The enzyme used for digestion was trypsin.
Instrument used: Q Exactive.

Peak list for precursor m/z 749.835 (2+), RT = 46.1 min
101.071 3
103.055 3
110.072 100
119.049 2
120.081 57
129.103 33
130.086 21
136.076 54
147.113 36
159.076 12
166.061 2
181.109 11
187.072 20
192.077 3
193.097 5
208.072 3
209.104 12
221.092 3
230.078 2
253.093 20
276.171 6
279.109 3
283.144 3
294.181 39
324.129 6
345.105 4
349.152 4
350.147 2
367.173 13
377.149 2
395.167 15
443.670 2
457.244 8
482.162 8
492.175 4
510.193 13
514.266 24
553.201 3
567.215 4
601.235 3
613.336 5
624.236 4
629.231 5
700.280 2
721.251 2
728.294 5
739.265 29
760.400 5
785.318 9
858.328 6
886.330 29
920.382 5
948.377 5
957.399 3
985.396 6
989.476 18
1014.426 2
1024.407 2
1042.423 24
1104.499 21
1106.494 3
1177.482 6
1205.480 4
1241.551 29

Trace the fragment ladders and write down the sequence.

The precursor m/z of 749.835 at charge 2+ translates to a neutral mass of 1497.655 Da.

Stepping through the y ions from the C-terminus, beginning from water plus a proton (19.018):
y1 147.113: +128.095 = K
y2 294.181: +147.068 = F
y3 457.244: +163.063 = Y
y4 514.266: +57.022 = G
y5 613.336: +99.070 = V
y6 760.400: +147.064 = F
y ion 989.476: +229.076 = a mass that would fit D + N
y ion 1104.499: +115.023 = D
y ion 1241.551: +137.052 = H
Final y -> MH+: 257.11 = a mass that would fit A + W, or E + Q

Take a proton (1.007) as the start and read the b series from the N-terminus:
b ion 187.072: +186.065 = a mass that would fit W, or A + D, or E + G
b ion 395.167: +208.095 = a mass that would fit A + H
b ion 510.193: +115.026 = D
b ion 567.215: +57.022 = G
b ion 624.236: +57.021 = G
b ion 739.265: +115.029 = D
b ion 886.330: +147.065 = F
b ion 985.396: +99.066 = V
b ion 1042.423: +57.027 = G
b ion 1205.480: +163.057 = Y
From the end of the b ladder to the whole peptide (MH+, less water): 275.17 = a mass that would fit F + K

Across the two ladders, b 187.072 to the complement of y 1241.551: 71.05 = A

The steps fix [186.065 Da]AHDGGDFVGYFK, where a mass stands for residues that they leave open.

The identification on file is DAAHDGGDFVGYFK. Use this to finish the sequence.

DA accounts for the 186.065 gap (calc. 186.064).
Calculated mass 1497.652 Da; observed 1497.655 Da.

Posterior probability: 0.99
Explained peaks: 110.072 = Imm-H; 120.081 = Imm-F; 129.103 = y1-H2O; 130.086 = y1-NH3; 136.076 = Imm-Y; 147.113 = y1; 159.076 = a2; 181.109 = internal AH-CO; 187.072 = b2; 193.097 = internal GY-CO; 209.104 = internal AH; 221.092 = internal GY; 230.078 = internal DGG; 253.093 = internal HD; 276.171 = y2-H2O; 294.181 = y2; 324.129 = internal AHD; 345.105 = internal DGGD; 367.173 = a4; 395.167 = b4; 443.670 = b9 2+; 457.244 = y3; 510.193 = b5; 514.266 = y4; 567.215 = b6; 613.336 = y5; 624.236 = b7; 721.251 = b8-H2O; 739.265 = b8; 760.400 = y6; 886.330 = b9; 957.399 = a10; 985.396 = b10; 989.476 = y9; 1014.426 = a11; 1024.407 = b11-H2O; 1042.423 = b11; 1104.499 = y10; 1177.482 = a12; 1205.480 = b12; 1241.551 = y11